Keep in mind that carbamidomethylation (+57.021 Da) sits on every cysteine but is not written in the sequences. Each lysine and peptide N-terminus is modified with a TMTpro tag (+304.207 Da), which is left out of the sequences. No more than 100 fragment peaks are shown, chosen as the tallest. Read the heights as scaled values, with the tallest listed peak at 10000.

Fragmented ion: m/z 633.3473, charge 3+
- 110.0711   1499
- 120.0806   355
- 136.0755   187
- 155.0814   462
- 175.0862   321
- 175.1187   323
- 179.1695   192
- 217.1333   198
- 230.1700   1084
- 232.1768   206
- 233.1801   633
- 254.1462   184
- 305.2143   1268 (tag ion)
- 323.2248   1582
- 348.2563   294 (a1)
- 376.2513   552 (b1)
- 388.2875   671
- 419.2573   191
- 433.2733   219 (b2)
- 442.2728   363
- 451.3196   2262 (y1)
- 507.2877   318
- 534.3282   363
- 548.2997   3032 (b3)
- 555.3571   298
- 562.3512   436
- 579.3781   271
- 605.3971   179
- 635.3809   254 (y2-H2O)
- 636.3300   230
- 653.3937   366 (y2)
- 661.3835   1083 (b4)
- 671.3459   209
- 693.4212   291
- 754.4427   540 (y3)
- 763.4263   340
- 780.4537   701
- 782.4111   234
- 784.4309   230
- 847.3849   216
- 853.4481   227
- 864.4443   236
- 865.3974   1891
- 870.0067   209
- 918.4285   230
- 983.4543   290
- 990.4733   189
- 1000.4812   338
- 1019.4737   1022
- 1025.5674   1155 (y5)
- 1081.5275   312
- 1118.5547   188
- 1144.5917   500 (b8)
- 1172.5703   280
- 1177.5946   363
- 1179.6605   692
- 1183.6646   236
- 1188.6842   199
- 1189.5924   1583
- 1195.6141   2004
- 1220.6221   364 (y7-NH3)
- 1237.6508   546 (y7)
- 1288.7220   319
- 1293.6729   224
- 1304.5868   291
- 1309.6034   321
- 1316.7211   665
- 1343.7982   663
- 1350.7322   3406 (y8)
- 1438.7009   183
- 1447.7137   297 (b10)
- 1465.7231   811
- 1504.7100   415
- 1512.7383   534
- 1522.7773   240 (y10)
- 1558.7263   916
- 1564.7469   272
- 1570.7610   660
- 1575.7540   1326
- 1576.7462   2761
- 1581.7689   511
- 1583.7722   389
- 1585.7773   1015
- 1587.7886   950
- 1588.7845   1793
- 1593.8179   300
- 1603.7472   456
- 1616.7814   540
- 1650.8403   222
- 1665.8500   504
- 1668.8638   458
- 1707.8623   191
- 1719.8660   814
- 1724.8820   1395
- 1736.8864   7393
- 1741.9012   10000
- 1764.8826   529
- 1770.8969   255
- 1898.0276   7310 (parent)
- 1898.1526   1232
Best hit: AGDLPDRDTW(ox)K (probable)
Modifications: oxidation on W10 | Molecular formula: C71[13C]14H134N18[15N]4O26 | Mass error: +0.5 ppm | Protein match: Sodium- and chloride-dependent GABA transporter 1 (Slc6a1, P23978) | Protein positions: 38-48

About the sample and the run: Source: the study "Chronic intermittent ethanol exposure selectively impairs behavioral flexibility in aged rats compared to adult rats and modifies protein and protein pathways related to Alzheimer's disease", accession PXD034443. This sample is of Rattus norvegicus origin. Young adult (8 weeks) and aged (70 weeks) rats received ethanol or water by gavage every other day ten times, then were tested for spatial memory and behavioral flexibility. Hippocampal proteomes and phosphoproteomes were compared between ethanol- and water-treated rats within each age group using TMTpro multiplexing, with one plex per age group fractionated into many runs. The sample: material: hippocampus; time: young adult (8 weeks old at start); tmt mix: ethanol gavage and water gavage rats; fraction: 20. Digestion was done with trypsin. Instrument | Q Exactive HF.